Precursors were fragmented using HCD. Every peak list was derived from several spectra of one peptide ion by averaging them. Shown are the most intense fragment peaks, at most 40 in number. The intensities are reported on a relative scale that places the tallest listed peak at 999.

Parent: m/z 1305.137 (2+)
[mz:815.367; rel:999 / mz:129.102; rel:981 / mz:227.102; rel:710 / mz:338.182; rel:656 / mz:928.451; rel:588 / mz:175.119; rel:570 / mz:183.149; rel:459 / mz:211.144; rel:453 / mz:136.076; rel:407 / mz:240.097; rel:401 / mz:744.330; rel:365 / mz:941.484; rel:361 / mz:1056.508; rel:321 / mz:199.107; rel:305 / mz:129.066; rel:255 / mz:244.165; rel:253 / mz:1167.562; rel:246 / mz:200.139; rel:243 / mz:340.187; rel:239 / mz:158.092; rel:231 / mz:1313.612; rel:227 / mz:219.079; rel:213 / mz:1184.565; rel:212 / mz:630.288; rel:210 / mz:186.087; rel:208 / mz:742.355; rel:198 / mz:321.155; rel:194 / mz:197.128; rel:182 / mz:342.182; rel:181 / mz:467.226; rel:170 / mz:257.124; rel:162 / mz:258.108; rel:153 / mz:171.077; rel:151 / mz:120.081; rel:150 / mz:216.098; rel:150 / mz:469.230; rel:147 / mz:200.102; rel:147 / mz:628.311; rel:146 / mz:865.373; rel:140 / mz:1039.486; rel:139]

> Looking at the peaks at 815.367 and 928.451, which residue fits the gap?
Observed 113.084, residue mass 113.084, matched to leucine or isoleucine (L/I).

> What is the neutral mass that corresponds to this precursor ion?
2608.259 Da, obtained as 2 × (m/z − 1.00728).

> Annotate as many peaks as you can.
[(175.119, "y1 +R"), (338.182, "y2 +Y"), (467.226, "y3 +E"), (630.288, "y4 +Y"), (744.330, "y5 +N"), (815.367, "y6 +A"), (928.451, "y7 +I"), (1056.508, "y8 +Q"), (1184.565, "y9 +Q"), (1313.612, "y10 +E"), (200.139, "b2 +AK"), (158.092, "y1-NH3"), (321.155, "y2-NH3"), (1039.486, "y8-NH3"), (183.149, "int PI-CO"), (186.087, "int AN"), (199.107, "int PE-CO"), (200.102, "int QA"), (211.144, "int PI"), (216.098, "int SQ"), (227.102, "int PE"), (240.097, "int EQ-H2O"), (257.124, "int QQ"), (258.108, "int EQ"), (340.187, "int PEL"), (469.230, "int PELE"), (136.076, "imm. Y")]

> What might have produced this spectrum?
1) AKPIM(ox)SQANPELEQQIANYEYR | probable
2) AKPIMSQANP(ox)ELEQQIANYEYR | unlikely
The site of the modification is ambiguous.

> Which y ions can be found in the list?
y1, y2, y3, y4, y5, y6, y7, y8, y9 and y10.

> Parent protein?
Putative polysaccharide export protein GfcE (gfcE, P0A932), residues 65 to 86.

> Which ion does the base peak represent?
The peak at m/z 815.367 is the ion y6, which here means the last 6 residues (ANYEYR), charge 1+.

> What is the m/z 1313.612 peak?
mz=1313.612; ion=y10; description=the last 10 residues (EQQIANYEYR), charge 1+